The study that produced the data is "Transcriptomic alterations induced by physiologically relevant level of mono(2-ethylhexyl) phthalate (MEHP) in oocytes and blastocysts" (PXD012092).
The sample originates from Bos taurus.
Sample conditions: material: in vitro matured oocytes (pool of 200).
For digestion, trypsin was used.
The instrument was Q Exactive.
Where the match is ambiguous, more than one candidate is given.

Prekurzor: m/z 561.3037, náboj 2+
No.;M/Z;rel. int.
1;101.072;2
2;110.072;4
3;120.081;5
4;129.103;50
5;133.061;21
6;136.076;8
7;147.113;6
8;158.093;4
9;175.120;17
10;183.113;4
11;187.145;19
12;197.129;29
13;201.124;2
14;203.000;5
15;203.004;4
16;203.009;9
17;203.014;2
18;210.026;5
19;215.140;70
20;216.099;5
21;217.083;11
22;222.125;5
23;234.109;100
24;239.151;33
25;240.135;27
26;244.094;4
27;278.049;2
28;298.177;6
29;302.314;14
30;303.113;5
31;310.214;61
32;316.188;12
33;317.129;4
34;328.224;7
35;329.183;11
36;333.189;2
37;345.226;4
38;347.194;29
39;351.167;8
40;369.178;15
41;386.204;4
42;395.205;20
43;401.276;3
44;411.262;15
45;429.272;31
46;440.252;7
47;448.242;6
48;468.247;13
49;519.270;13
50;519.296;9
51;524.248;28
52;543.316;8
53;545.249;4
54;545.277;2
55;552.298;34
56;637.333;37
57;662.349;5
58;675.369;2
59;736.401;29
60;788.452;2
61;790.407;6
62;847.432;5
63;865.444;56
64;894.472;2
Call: QKEVIEGYR [0.99]
Mods: none; Formula: C49H80N14O16; Calculated monoisotopic mass: 1120.5877 Da; Precursor mass error: +4.6 ppm; Share of listed intensity explained: 34%; Bonds covered: 6 of 8; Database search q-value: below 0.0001; Protein: TACC3 protein (TACC3, A6QL93); Location: 704-712; Organism: Bos taurus; Measured neutral mass: 1120.593 Da; Order taken from the database: Q1-K2, G7-Y8
Peak annotations: a1 101.072, imm(Y) 136.076, y1-NH3 158.093, y1 175.120, b2-H2O 239.151, b2-NH3 240.135, b3-NH3 369.178, b3 386.204, y3 395.205, b4-NH3 468.247, y4 524.248, prec-H2O²⁺ 552.298, y5 637.333, y6 736.401, y7-H2O 847.432, y7 865.444